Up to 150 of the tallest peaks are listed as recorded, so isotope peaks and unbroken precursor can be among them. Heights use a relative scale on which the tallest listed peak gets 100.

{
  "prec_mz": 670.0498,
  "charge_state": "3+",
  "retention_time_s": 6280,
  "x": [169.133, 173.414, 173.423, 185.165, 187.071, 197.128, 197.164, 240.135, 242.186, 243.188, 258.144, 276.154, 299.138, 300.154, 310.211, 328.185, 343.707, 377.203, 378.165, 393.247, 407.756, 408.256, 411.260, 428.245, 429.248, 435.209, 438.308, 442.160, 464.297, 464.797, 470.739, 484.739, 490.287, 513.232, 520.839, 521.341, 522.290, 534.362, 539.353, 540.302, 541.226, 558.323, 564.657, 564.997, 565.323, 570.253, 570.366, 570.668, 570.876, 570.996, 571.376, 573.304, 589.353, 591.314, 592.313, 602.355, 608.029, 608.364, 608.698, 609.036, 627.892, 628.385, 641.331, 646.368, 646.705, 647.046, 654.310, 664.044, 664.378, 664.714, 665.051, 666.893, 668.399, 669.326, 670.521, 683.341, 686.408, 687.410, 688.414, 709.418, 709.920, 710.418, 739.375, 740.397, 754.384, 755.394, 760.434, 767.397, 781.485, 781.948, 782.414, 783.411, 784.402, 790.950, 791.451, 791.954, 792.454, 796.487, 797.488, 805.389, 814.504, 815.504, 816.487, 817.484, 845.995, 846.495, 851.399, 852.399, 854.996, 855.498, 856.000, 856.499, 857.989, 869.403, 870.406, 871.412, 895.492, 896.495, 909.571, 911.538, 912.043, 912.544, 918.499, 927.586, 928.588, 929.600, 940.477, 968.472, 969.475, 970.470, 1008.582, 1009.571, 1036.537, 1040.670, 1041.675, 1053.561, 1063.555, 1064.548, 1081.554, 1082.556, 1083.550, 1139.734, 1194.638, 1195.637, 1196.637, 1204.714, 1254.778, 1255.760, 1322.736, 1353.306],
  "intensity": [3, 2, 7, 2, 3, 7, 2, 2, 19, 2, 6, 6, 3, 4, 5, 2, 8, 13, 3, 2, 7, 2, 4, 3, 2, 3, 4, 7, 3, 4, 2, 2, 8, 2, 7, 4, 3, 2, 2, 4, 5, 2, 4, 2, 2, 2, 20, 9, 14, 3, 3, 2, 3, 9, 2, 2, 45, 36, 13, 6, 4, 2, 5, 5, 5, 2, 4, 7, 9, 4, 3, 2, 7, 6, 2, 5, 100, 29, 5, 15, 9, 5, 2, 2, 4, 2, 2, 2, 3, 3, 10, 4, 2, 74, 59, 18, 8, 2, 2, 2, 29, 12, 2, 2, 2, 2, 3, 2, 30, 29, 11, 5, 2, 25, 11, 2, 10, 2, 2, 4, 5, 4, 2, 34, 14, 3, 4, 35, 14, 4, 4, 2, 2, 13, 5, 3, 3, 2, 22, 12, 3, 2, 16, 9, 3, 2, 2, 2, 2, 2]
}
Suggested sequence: ADIKYYDVILKPVITEK
Assignment confidence: 0.99
Next best: none close
Calculated mass: 2007.1292 Da | Error: -0.8 ppm | Bonds covered: 15 of 16 | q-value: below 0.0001
Ions assigned:
mz,ion
169.133,int. PV-CO
187.071,b(2)
197.128,int. PV
242.186,int. IK
243.188,int. IK 13C
258.144,y(2)-H2O
276.154,y(2)
300.154,b(3)
310.211,int. PVI
328.185,int. DVI
343.707,y(6)++
377.203,y(3)
378.165,int. YDV
407.756,y(7)++
408.256,y(7)++ 13C
411.260,int. PVIT
428.245,b(4)
435.209,b(7)++
438.308,int. LKPV
442.160,int. YYD
464.297,y(8)++
464.797,y(8)++ 13C
484.739,b(8)++
490.287,y(4)
520.839,y(9)++
521.341,y(9)++ 13C
540.302,int. PVITE
541.226,int. YYDV
570.253,int. KYYD
573.304,b(5)-H2O
589.353,y(5)
591.314,b(5)
592.313,b(5) 13C
608.029,y(15)+++
608.364,y(15)+++ 13C
608.698,y(15)+++ 13C2
609.036,y(15)+++ 13C3
627.892,y(11)++
646.368,y(16)+++
646.705,y(16)+++ 13C
647.046,y(16)+++ 13C2
664.044,parent-H2O+++
664.378,parent-NH3+++
664.714,parent-NH3+++ 13C
665.051,parent-NH3+++ 13C2
668.399,y(6)-H2O
686.408,y(6)
687.410,y(6) 13C
688.414,y(6) 13C2
709.418,y(12)++
709.920,y(12)++ 13C
710.418,y(12)++ 13C2
754.384,b(6)
755.394,b(6) 13C
781.948,y(13)-H2O++
790.950,y(13)++
791.451,y(13)++ 13C
791.954,y(13)++ 13C2
792.454,y(13)++ 13C3
796.487,y(7)-H2O
797.488,y(7)-H2O 13C
814.504,y(7)
815.504,y(7) 13C
845.995,y(14)-H2O++
846.495,y(14)-H2O++ 13C
851.399,b(7)-H2O
852.399,b(7)-H2O 13C
854.996,y(14)++
855.498,y(14)++ 13C
856.000,y(14)++ 13C2
856.499,y(14)++ 13C3
857.989,b(15)-H2O++
869.403,b(7)
870.406,b(7) 13C
871.412,b(7) 13C2
909.571,y(8)-H2O
911.538,y(15)++
912.043,y(15)++ 13C
912.544,y(15)++ 13C2
927.586,y(8)
928.588,y(8) 13C
940.477,a(8)
968.472,b(8)
969.475,b(8) 13C
970.470,b(8) 13C2
1040.670,y(9)
1041.675,y(9) 13C
1053.561,a(9)
1063.555,b(9)-H2O
1081.554,b(9)
1082.556,b(9) 13C
1083.550,b(9) 13C2
1139.734,y(10)
1194.638,b(10)
1195.637,b(10) 13C
1196.637,b(10) 13C2
1322.736,b(11)

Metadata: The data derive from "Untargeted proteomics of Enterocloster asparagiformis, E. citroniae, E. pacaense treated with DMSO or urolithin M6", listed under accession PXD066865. Sample conditions: material: cell lysate; treatment: vehicle (DMSO); time: 4 h. Proteins were subjected to digestion with trypsin. The instrument used was Orbitrap Fusion.